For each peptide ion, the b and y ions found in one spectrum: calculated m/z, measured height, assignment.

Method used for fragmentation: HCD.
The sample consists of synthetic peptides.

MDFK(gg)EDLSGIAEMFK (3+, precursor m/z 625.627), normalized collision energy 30
147.11   12% y_1
247.07   29% b_2
294.18   13% y_2
394.14   6% b_3
425.22   16% y_3
440.68   5% b_6^2
554.26   17% y_4
625.30   100% y_5
738.39   17% y_6
741.37   6% y_12^2
795.41   64% y_7
814.90   19% y_13^2
880.35   17% b_6
882.44   74% y_8
993.43   10% b_7
1110.55   11% y_10
1137.49   14% b_9
1239.59   13% y_11

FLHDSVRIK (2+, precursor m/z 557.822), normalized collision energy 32
147.11   9% y_1
260.20   2% y_2
261.16   4% b_2
398.22   11% b_3
416.30   2% y_3
427.75   100% y_7^2
484.29   15% y_8^2
513.25   3% b_4
515.37   3% y_4
602.40   17% y_5
717.43   38% y_6
854.48   21% y_7

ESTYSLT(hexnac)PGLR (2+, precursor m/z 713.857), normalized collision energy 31
175.12   14% y_1
217.08   9% b_2
442.28   100% y_4
746.40   30% y_5
859.49   30% y_6
946.52   56% y_7
1109.58   31% y_8
1210.63   11% y_9

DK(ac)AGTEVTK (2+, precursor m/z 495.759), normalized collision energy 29
147.11   6% y_1
248.16   14% y_2
286.14   43% b_2
347.23   6% y_3
357.18   15% b_3
438.25   10% y_8^2
476.27   3% y_4
577.32   4% y_5
634.34   50% y_6
705.38   100% y_7
743.36   1% b_7

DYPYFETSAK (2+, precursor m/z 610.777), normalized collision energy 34
147.11   14% y_1
218.15   8% y_2
279.10   12% b_2
305.18   14% y_3
376.15   3% b_3
406.23   32% y_4
423.21   2% y_7^2
471.73   98% y_8^2
535.27   23% y_5
553.26   2% y_9^2
682.34   100% y_6
845.40   79% y_7
942.46   72% y_8

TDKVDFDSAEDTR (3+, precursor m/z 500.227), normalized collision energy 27
173.09   2% b_3^2
175.12   6% y_1
217.08   11% b_2
260.62   2% y_4^2
276.17   64% y_2
280.14   1% b_5^2
296.14   9% y_5^2
345.18   4% b_3
353.67   3% b_6^2
391.19   38% y_3
397.17   2% y_7^2
411.19   24% b_7^2
444.25   7% b_4
454.70   15% b_8^2
520.24   100% y_4
559.27   16% b_5
591.27   49% y_5
641.80   7% y_11^2
678.31   45% y_6
699.31   6% y_12^2
706.34   11% b_6
793.33   10% y_7
821.37   22% b_7
908.40   12% b_8
979.44   4% b_9

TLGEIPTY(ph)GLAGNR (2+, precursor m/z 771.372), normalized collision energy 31
175.12   1% y_1
215.14   15% b_2
272.16   9% b_3
346.18   3% y_3
401.20   28% b_4
417.22   3% y_4
514.29   5% b_5
514.73   44% y_9^2
571.27   5% y_10^2
587.33   4% y_6
830.36   3% y_7
931.40   4% y_8
1028.46   100% y_9
1141.54   9% y_10
1327.60   7% y_12

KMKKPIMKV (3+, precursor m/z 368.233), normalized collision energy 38
118.09   22% y_1
246.18   67% y_2
260.14   100% b_2
377.22   33% y_3
388.24   22% b_3
490.31   11% y_4
587.36   17% y_5